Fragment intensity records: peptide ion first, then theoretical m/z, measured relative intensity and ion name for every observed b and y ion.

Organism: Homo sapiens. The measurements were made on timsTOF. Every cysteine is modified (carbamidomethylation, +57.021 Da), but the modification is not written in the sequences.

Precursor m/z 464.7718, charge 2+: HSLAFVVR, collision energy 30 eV
-----
ion at 373.256, 12 = y3
ion at 520.324, 10 = y4
ion at 556.288, 12 = b5
ion at 591.361, 34 = y5
ion at 655.356, 5 = b6
ion at 704.445, 35 = y6
ion at 754.425, 5 = b7
ion at 791.477, 100 = y7
-----

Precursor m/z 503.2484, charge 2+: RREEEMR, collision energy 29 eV
-----
ion at 306.159, 63 = y2
ion at 313.210, 39 = b2
ion at 435.202, 26 = y3
ion at 442.252, 42 = b3
ion at 564.245, 29 = y4
ion at 693.287, 38 = y5
ion at 700.337, 100 = b5
ion at 831.378, 32 = b6
ion at 849.388, 47 = y6
-----

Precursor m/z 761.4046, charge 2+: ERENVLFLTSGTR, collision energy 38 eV
-----
ion at 286.151, 84 = b2
ion at 333.188, 77 = y3
ion at 415.194, 8 = b3
ion at 521.268, 100 = y5
ion at 634.352, 88 = y6
ion at 741.389, 59 = b6
ion at 781.420, 85 = y7
ion at 894.504, 49 = y8
ion at 993.573, 49 = y9
ion at 1102.589, 29 = b9
ion at 1189.621, 50 = b10
-----

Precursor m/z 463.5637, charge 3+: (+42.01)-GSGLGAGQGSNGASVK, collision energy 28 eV
-----
ion at 414.198, 59 = b5
ion at 424.217, 59 = y9^2
ion at 542.257, 100 = b7
ion at 575.315, 76 = y6
ion at 727.337, 79 = b9
ion at 814.369, 68 = b10
ion at 847.427, 49 = y9
-----

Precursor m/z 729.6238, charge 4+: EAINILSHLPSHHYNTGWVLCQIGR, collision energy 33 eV
-----
ion at 232.140, 39 = y2
ion at 345.224, 28 = y3
ion at 423.237, 25 = y7^2
ion at 428.214, 8 = b4
ion at 473.283, 15 = y4
ion at 496.282, 23 = b9^2
ion at 633.314, 100 = y5
ion at 741.414, 21 = b7
ion at 746.398, 77 = y6
ion at 845.466, 20 = y7
ion at 863.937, 51 = b15^2
ion at 942.971, 30 = b17^2
ion at 991.557, 10 = b9
ion at 1031.546, 9 = y8
ion at 1036.011, 29 = b18^2
ion at 1085.545, 37 = b19^2
ion at 1088.610, 22 = b10
ion at 1142.087, 24 = b20^2
-----

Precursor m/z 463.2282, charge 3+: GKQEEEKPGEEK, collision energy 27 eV
-----
ion at 276.155, 35 = y2
ion at 280.140, 51 = y5^2
ion at 314.182, 70 = b3
ion at 351.159, 63 = b6^2
ion at 405.198, 52 = y3
ion at 408.709, 73 = y7^2
ion at 443.225, 66 = b4
ion at 462.219, 56 = y4
ion at 559.272, 100 = y5
ion at 572.267, 78 = b5
ion at 601.780, 76 = y10^2
ion at 687.367, 16 = y6
ion at 829.405, 20 = b7
-----